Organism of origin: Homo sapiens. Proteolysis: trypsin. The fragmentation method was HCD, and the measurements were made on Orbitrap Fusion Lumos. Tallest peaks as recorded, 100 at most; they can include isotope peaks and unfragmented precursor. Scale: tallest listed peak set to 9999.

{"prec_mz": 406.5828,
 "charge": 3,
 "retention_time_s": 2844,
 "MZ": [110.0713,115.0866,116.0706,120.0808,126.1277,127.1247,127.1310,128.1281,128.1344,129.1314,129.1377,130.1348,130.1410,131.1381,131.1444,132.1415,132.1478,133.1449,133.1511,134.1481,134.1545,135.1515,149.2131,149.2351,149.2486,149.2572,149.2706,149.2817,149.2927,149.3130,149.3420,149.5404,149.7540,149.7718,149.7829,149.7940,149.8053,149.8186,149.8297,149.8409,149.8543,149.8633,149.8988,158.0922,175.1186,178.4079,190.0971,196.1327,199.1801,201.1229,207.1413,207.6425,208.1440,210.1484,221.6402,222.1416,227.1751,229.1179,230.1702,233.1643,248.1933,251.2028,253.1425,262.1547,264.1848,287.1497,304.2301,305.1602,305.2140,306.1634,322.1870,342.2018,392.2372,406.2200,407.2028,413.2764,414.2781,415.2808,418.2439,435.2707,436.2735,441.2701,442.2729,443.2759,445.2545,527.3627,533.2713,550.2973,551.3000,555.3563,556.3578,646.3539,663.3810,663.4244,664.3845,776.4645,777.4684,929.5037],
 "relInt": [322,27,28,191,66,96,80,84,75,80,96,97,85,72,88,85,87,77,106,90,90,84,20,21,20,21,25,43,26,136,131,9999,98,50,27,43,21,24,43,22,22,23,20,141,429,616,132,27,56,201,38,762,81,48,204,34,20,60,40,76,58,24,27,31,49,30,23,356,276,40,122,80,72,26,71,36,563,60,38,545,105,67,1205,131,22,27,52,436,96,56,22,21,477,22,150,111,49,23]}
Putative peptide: [+304.2071]-HILDIFR [secure, 99%]
Elemental formula: C51[13C]7H93N13[15N]2O13; Monoisotopic mass: 1216.7253 Da; Backbone bonds with an ion: 6 of 6; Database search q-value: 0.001; Measured neutral mass: 1216.727 Da; Residues the ladder does not order: none
Peak annotations: 442.2729 [b1], 414.2781 [a1], 435.2707 [y3], 663.3810 [y5], 550.2973 [y4], 175.1186 [y1], 305.1602 [y2-NH3], 110.0713 [immonium H], 305.2140 [cleaved tag], 221.6402 [b1(2+)], 120.0808 [immonium F], 664.3845 [y5 M+1], 158.0922 [y1-NH3], 443.2759 [b1 M+1], 322.1870 [y2], 776.4645 [y6], 133.1511 [tag reporter], 436.2735 [y3 M+1], 130.1348 [tag reporter], 551.3000 [y4 M+1], 129.1377 [tag reporter], 127.1247 [tag reporter], 134.1481 [tag reporter], 134.1545 [tag reporter], 131.1444 [tag reporter], 132.1478 [tag reporter], 132.1415 [tag reporter], 130.1410 [tag reporter], 128.1281 [tag reporter], 135.1515 [tag reporter], 342.2018 [internal ILD], 127.1310 [tag reporter], 129.1314 [tag reporter], 133.1449 [tag reporter], 128.1344 [tag reporter], 131.1381 [tag reporter], 392.2372 [b4(2+)], 126.1277 [tag reporter], 415.2808 [a1 M+1], 555.3563 [b2], 533.2713 [y4-NH3], 777.4684 [y6 M+1], 306.1634 [y2-NH3 M+1], 418.2439 [y3-NH3], 222.1416 [b1(2+) M+1], 527.3627 [a2], 556.3578 [b2 M+1], 646.3539 [y5-NH3]